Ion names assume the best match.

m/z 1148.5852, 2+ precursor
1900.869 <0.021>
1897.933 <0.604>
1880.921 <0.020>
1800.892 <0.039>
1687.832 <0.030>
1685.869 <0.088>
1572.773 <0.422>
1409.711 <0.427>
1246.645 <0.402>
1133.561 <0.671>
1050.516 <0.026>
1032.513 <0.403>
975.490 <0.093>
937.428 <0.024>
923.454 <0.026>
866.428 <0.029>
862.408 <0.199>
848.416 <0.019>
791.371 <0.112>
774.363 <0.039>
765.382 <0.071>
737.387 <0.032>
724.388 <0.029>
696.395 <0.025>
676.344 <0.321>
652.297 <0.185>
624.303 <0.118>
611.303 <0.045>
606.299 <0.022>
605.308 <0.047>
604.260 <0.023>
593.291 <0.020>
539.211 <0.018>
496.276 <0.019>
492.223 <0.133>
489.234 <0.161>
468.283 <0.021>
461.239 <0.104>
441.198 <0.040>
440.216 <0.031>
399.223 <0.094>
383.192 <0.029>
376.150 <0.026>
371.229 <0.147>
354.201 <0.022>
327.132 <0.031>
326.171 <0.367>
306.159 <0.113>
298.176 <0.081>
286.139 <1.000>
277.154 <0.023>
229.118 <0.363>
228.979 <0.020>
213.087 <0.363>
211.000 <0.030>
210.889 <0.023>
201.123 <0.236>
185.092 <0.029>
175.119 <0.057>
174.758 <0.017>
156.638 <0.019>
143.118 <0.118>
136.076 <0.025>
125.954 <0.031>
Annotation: y1 +R at 175.12; y2 +M at 306.16; y4 +GE at 492.22; y5 +L at 605.31; y6 +A at 676.34; y7 +D at 791.37; y8 +A at 862.41; y9 +L at 975.49; y10 +G at 1032.51; y11 +T at 1133.56; y12 +I at 1246.65; y13 +Y at 1409.71; y14 +Y at 1572.77; y15 +I at 1685.87; y16 +D at 1800.89; y17 +P at 1897.93; b2 +DL at 229.12; b3 +G at 286.14; b4 +I at 399.22; b5 +P at 496.28; b6 +D at 611.30; b7 +I at 724.39; b9 +YY at 1050.52; y17-NH3 at 1880.92; b6-H2O at 593.29; a2 at 201.12; a4 at 371.23; a5 at 468.28; a7 at 696.40; PD-CO internal at 185.09; PD internal at 213.09; IY internal at 277.15; IPD internal at 326.17; YY internal at 327.13; GIPD internal at 383.19; IYY internal at 440.22; PDIY internal at 489.23; PDIYY internal at 652.30; PDIYYI internal at 765.38; Imm-Y at 136.08
Likeliest peptide: DLGIPDIYYITGLADALGEMR
Estimated confidence: near certain
Modified residues: none
Formula: C103H162N24O33S
Error: +4.4 ppm
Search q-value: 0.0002
Order not shown by the fragments: D1-L2, G18-E19

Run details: Experimental condition: organism: Metallosphaera javensis; material: whole cells; treatment: none (host monoculture). Protease used: trypsin. Acquisition: HCD on Orbitrap Exploris 480.